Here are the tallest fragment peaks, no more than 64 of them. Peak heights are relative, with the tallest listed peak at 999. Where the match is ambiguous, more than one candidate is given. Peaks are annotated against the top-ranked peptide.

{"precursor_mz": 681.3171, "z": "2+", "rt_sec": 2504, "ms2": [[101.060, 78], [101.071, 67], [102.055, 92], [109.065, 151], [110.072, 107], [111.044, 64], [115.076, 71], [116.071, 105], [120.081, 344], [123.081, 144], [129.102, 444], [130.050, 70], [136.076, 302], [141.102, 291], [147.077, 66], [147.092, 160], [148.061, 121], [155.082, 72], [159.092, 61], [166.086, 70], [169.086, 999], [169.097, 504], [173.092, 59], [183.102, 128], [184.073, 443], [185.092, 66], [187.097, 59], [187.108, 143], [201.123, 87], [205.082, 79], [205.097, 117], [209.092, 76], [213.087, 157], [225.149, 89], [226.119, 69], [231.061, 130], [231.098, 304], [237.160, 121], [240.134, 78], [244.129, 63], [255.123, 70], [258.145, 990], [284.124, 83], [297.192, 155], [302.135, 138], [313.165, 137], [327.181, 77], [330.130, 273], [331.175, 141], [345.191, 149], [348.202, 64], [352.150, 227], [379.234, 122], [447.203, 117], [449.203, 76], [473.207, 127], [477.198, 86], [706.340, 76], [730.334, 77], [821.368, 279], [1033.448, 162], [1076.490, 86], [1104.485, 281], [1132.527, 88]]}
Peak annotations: 258.145: y3, 379.234: b4, 706.340: b7, 821.368: b8, 1033.448: b10, 1104.485: b11, 240.134: y3-H2O, 1076.490: a11
Shortlist:
#1 PPLAPDDDPDAPAA: highly likely
Modified residues: none | Elemental formula: C59H88N14O23 | Mass error: +3.6 ppm | Share of listed intensity explained: 19% | Bonds covered: 5 of 13 | Protein match: ProSAAS (Pcsk1n, Q9QXV0) | Residues: 121-134 | Precursor neutral mass: 1360.620 Da | Order not shown by the fragments: P1-A4, P5-D7, P9-D10, P12-A14

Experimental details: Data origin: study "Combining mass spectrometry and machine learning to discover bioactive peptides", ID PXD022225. Material from Mus musculus was analysed. The sample: material: brain; strain: C57BL/KS; genotype: Lepr db/+; health: lean control; time: age 15 weeks. The experiment did not involve protease digestion of the sample. How were the ions fragmented? By HCD.